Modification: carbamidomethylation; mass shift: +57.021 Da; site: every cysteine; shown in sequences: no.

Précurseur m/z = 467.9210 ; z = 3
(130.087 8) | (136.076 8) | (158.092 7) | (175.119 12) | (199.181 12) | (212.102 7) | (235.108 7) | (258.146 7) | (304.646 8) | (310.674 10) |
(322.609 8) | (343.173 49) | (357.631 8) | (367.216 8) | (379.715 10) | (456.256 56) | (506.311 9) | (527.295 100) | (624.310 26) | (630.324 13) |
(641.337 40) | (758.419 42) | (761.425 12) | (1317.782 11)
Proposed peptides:
* KKDFELNALN(-nh3)AR, 35%
Neutral mass: 1400.741 Da
Labelled peaks:
(130.087 8) = unknown | (136.076 8) = unknown | (158.092 7) = y1-NH3 | (175.119 12) = y1 | (199.181 12) = unknown | (212.102 7) = unknown | (235.108 7) = unknown | (258.146 7) = unknown | (304.646 8) = unknown | (310.674 10) = unknown |
(322.609 8) = unknown | (343.173 49) = y3 | (357.631 8) = unknown | (367.216 8) = unknown | (379.715 10) = unknown | (456.256 56) = y4 | (506.311 9) = unknown | (527.295 100) = y5 | (624.310 26) = y6-NH3 | (630.324 13) = b5-H2O |
(641.337 40) = y6 | (758.419 42) = unknown | (761.425 12) = b6 | (1317.782 11) = unknown

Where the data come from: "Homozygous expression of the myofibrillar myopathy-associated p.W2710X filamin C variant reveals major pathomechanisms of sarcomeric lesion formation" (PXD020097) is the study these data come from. In terms of species, the sample is from Mus musculus. Experimental condition: material: soleus muscle fiber sarcoplasm, laser-microdissected; extract: tryptic digest. The protein sample was treated with trypsin for digestion. Which instrument? Q Exactive.